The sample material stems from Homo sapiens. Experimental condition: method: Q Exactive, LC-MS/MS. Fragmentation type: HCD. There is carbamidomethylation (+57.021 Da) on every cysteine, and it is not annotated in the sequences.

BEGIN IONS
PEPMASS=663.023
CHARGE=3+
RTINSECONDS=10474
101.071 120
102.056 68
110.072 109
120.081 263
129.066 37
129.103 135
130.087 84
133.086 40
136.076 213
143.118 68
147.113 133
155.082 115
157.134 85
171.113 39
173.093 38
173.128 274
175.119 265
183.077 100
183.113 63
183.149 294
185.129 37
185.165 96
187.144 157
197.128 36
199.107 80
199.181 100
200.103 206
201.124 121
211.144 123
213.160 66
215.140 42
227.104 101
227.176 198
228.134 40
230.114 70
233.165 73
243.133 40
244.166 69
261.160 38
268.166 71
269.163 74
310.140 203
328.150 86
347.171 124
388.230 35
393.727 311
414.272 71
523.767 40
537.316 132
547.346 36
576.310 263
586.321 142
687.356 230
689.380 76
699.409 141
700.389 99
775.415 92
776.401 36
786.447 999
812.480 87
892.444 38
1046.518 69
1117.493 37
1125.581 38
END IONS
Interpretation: AQFLSDIPETVPLSTVNR (confidence 90%)
PTMs: none | Formula: C88H143N23O29 | Monoisotopic mass: 1986.0422 Da | Backbone bonds with an ion: 6 of 17 | Protein: 3-ketoacyl-CoA thiolase, peroxisomal (ACAA1, P09110) | Location: 104-121 | Neutral mass: 1986.047 Da | Order not fixed by the main ion series: A1-Q2, L4-V11, P12-L13, S14-T15, V16-N17
Peaks accounted for:
ion	m/z
Imm-Q	101.071
Imm-E	102.056
Imm-F	120.081
y1	175.119
b2-NH3	183.077
b2	200.103
internal PET-H2O	310.140
internal PET	328.150
b3	347.171
y3	388.230
y7²⁺	393.727
y5	576.310
y7	786.447